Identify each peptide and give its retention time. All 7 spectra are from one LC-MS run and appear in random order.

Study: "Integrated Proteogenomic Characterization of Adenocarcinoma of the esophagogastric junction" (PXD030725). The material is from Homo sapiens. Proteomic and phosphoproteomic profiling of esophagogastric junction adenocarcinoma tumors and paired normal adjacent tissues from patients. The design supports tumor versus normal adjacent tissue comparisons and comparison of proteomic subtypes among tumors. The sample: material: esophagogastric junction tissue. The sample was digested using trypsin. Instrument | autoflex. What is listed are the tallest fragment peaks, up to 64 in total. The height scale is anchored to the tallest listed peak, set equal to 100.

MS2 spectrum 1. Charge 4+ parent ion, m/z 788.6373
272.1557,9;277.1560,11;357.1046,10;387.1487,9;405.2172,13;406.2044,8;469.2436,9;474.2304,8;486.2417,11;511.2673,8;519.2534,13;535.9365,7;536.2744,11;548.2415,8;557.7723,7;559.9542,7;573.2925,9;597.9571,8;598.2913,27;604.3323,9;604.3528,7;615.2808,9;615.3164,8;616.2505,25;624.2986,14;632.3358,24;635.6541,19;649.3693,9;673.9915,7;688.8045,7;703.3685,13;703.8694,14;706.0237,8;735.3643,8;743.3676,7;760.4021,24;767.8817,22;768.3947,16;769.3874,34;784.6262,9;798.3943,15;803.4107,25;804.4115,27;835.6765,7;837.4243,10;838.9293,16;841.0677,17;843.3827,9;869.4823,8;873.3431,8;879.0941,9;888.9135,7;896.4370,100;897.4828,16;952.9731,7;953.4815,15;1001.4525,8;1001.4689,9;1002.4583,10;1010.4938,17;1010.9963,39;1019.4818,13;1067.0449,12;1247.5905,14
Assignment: IYQNIQDGSLDLN(deam)AAESGVQHKPSAPQGGR
Probability: 0.98
Peaks accounted for: 769.3874 is y8; 897.4828 is y9; 703.3685 is y14++; 469.2436 is y14+++; 767.8817 is y15++; 803.4107 is y16++; 535.9365 is y16+++; 838.9293 is y17++; 896.4370 is y18++; 597.9571 is y18+++; 952.9731 is y19++; 635.6541 is y19+++; 1010.4938 is y20++; 673.9915 is y20+++; 1067.0449 is y21++; 277.1560 is b2; 405.2172 is b3; 519.2534 is b4; 632.3358 is b5; 760.4021 is b6; 1019.4818 is b9; 1247.5905 is b11; 573.2925 is y11-NH3++; 615.3164 is b5-NH3; 743.3676 is b6-NH3; 1001.4689 is b9-H2O; 1002.4583 is b9-NH3; 387.1487 is internal N(deam)AAE; 536.2744 is y16+++ isotope; 703.8694 is y14++ isotope; 953.4815 is y19++ isotope; 1010.9963 is y20++ isotope
RT (min): 35.8

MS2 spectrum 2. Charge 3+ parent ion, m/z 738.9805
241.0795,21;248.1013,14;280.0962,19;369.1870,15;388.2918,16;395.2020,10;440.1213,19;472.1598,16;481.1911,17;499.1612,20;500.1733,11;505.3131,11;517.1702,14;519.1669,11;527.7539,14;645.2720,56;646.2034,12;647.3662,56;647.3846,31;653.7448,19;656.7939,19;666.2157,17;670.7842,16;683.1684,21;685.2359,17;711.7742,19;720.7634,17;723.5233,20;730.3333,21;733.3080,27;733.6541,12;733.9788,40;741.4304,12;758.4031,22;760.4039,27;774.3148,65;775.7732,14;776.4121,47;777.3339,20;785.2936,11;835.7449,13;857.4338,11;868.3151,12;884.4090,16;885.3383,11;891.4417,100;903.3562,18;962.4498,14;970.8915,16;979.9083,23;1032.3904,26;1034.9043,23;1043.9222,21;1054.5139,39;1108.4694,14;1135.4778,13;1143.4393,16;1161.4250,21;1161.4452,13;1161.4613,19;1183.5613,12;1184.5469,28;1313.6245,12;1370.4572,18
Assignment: KEEEEEEEEYDEGSN(deam)LKK
Probability: 0.95
Peaks accounted for: 388.2918 is y3; 647.3662 is y6; 776.4121 is y7; 891.4417 is y8; 1054.5139 is y9; 527.7539 is y9++; 1183.5613 is y10; 656.7939 is y11++; 1043.9222 is y17++; 645.2720 is b5; 774.3148 is b6; 903.3562 is b7; 1032.3904 is b8; 1161.4452 is b9; 970.8915 is b16++; 1034.9043 is b17++; 758.4031 is y7-H2O; 777.3339 is y13-NH3++; 885.3383 is b7-H2O; 1143.4393 is b9-H2O; 653.7448 is b10-H2O++; 775.7732 is b12-H2O++; 733.3080 is precursor-NH3+++
RT (min): 11.4

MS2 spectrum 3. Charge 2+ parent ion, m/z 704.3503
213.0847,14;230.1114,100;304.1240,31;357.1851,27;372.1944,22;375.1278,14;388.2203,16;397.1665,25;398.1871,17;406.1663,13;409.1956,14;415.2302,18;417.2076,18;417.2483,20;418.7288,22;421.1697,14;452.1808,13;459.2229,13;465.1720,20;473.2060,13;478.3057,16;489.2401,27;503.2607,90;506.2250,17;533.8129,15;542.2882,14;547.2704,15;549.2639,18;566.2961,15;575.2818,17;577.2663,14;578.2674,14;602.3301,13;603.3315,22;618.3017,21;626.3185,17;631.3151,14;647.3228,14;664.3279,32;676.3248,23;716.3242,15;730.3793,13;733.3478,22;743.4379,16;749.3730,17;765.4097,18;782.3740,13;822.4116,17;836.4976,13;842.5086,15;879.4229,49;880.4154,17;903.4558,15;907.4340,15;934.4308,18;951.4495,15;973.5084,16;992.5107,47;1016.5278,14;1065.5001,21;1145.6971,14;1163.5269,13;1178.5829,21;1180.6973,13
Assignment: NLEGYVGFANLPN
Probability: 0.99
Peaks accounted for: 230.1114 is y2; 577.2663 is b5; 676.3248 is b6; 733.3478 is b7; 880.4154 is b8; 951.4495 is b9; 1065.5001 is b10; 1178.5829 is b11; 213.0847 is y2-NH3; 1163.5269 is y11-NH3; 397.1665 is b4-NH3; 716.3242 is b7-NH3; 934.4308 is b9-NH3; 549.2639 is a5
RT (min): 71.1

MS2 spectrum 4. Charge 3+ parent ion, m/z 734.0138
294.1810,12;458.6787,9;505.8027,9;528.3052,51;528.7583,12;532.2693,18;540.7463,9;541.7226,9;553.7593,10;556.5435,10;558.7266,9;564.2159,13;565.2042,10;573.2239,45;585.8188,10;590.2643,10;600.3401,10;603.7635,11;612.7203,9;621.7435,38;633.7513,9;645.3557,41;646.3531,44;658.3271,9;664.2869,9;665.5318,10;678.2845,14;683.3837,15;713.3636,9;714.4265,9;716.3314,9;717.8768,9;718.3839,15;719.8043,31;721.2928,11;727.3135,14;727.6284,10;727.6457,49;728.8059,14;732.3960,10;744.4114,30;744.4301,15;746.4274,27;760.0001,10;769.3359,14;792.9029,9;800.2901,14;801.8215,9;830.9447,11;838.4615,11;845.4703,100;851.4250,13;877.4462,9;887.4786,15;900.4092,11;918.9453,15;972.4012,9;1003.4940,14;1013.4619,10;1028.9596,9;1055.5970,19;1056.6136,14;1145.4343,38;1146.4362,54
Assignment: MTDGLHNM(ox)GGDPITVIDEIR
Probability: 0.95
Peaks accounted for: 532.2693 is y4; 645.3557 is y5; 744.4301 is y6; 845.4703 is y7; 1055.5970 is y9; 528.3052 is y9++; 585.8188 is y10++; 769.3359 is b7; 458.6787 is b8++; 1145.4343 is b11; 573.2239 is b11++; 621.7435 is b12++; 678.2845 is b13++; 728.8059 is b14++; 1013.4619 is b19++; 564.2159 is b11-H2O++; 719.8043 is b14-H2O++
RT (min): 64.3

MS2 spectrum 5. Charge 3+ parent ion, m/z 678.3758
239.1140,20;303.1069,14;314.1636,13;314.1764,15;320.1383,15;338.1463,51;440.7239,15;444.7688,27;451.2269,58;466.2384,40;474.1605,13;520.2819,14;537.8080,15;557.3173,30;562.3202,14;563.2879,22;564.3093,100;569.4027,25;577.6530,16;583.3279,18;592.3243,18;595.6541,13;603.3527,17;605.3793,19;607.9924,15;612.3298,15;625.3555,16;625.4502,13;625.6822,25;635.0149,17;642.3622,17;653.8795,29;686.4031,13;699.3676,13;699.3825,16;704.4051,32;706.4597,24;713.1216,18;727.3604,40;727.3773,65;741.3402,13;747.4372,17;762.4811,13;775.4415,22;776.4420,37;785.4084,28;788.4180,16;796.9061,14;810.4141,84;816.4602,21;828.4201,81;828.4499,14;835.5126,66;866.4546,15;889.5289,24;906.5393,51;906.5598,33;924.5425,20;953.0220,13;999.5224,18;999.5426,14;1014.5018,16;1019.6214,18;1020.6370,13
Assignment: HEALLYTWLAEHKPLVL
Probability: 0.99
Peaks accounted for: 569.4027 is y5; 706.4597 is y6; 835.5126 is y7; 906.5393 is y8; 1019.6214 is y9; 603.3527 is y10++; 653.8795 is y11++; 338.1463 is b3; 451.2269 is b4; 564.3093 is b5; 727.3773 is b6; 828.4201 is b7; 1014.5018 is b8; 796.9061 is b13++; 889.5289 is y8-NH3; 444.7688 is y8-H2O++; 320.1383 is b3-H2O; 810.4141 is b7-H2O; 239.1140 is a2; 699.3825 is a6; 466.2384 is internal AEHK
RT (min): 77.9

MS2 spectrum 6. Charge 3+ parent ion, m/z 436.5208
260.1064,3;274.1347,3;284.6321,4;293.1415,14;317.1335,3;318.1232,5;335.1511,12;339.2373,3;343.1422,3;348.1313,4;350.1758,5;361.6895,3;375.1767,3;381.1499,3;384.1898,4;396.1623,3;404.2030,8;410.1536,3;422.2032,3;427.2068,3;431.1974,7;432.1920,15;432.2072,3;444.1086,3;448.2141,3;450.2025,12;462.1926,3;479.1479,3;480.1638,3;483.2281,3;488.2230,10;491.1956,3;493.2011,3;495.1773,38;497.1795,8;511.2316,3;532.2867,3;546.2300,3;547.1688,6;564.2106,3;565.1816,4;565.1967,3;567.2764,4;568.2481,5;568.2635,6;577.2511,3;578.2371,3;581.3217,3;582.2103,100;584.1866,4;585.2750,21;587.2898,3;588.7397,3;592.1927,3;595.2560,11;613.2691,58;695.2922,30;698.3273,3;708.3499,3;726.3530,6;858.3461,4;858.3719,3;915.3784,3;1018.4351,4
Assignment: PGHTGYLSC(cam)C(cam)R
Probability: 0.99
Peaks accounted for: 335.1511 is y2; 495.1773 is y3; 582.2103 is y4; 695.2922 is y5; 915.3784 is y7; 577.2511 is y9++; 450.2025 is b5; 613.2691 is b6; 726.3530 is b7; 318.1232 is y2-NH3; 565.1816 is y4-NH3; 375.1767 is b4-H2O; 432.1920 is b5-H2O; 595.2560 is b6-H2O; 708.3499 is b7-H2O; 585.2750 is a6
RT (min): 22.1

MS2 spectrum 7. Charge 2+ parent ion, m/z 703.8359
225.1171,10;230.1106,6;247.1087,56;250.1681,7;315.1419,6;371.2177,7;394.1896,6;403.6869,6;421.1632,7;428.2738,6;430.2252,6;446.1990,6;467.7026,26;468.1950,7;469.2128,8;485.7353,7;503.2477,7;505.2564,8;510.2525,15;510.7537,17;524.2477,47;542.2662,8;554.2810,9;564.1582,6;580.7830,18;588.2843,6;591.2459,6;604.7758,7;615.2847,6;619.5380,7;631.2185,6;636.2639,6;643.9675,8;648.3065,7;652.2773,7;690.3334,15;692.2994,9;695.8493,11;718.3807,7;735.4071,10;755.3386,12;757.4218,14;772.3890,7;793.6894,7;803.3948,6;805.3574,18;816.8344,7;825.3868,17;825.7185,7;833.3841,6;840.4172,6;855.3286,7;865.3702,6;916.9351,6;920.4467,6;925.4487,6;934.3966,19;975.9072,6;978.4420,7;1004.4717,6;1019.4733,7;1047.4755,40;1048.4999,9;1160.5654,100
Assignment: VGHSTAHDEIIPM
Probability: 0.99
Peaks accounted for: 247.1087 is y2; 925.4487 is y8; 690.3334 is b7; 805.3574 is b8; 934.3966 is b9; 467.7026 is b9++; 1047.4755 is b10; 524.2477 is b10++; 1160.5654 is b11; 580.7830 is b11++
RT (min): 33.3